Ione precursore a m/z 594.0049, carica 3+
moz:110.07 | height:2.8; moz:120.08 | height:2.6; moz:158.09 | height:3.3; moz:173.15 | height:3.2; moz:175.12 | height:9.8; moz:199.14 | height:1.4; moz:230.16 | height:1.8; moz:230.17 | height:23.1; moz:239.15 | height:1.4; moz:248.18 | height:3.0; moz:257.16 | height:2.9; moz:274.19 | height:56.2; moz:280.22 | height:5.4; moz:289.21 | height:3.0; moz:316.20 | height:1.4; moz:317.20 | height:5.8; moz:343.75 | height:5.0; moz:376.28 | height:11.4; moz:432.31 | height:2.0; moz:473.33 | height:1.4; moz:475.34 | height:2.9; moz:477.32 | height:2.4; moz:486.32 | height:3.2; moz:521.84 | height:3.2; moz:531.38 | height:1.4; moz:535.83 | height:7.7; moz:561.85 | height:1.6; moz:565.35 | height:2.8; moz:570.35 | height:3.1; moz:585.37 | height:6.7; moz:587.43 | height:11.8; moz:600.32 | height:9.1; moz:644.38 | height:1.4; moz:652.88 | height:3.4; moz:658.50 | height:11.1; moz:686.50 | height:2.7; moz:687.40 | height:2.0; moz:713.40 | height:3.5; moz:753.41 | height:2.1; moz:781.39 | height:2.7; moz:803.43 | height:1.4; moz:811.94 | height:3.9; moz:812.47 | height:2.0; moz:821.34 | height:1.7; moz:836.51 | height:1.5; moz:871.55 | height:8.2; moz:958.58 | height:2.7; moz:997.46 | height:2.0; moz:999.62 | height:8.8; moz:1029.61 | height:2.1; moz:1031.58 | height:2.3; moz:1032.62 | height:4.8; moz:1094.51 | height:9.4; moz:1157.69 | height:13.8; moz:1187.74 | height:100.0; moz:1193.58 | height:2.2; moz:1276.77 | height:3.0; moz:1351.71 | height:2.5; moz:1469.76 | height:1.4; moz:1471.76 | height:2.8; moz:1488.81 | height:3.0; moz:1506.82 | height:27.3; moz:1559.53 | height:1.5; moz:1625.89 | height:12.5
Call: (+229.16)-K(+229.16)VPSEASFSDVR (0.99)
PTMs: a TMT 6/10/11-plex tag on the N-terminus and a TMT 6/10/11-plex tag on K1
Calculated monoisotopic mass: 1778.9932 Da
Precursor error: -0.2 ppm
Cleavages seen: 9 of 11
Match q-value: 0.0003
Protein's organism: Canis lupus
Observed mass: 1778.993 Da
Matched peaks: 274.19 (y2), 1506.82 (b10), 230.17 (intact tag), 1157.69 (b7), 587.43 (b1), 658.50 (a2), 175.12 (y1), 1094.51 (y10), 999.62 (b5), 535.83 (b6++), 343.75 (b2++), 652.88 (b8++), 158.09 (y1-NH3), 570.35 (b7-H2O++), 1488.81 (b10-H2O), 257.16 (y2-NH3), 686.50 (b2), 781.39 (y7), 120.08 (immonium F), 1193.58 (y11), 997.46 (y9), 687.40 (b9-H2O++)

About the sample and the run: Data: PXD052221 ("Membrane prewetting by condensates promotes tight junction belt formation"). Taxon: Canis lupus familiaris. APEX2 biotin-phenol labelling, SP3 digestion with trypsin, TMT10plex labelling, high-pH fractionation into 6 fractions, nanoLC on Orbitrap Fusion Lumos, data-dependent acquisition. Sample conditions: strain: MDCK-II. Protease used: trypsin. Instrument of acquisition: Orbitrap Fusion Lumos.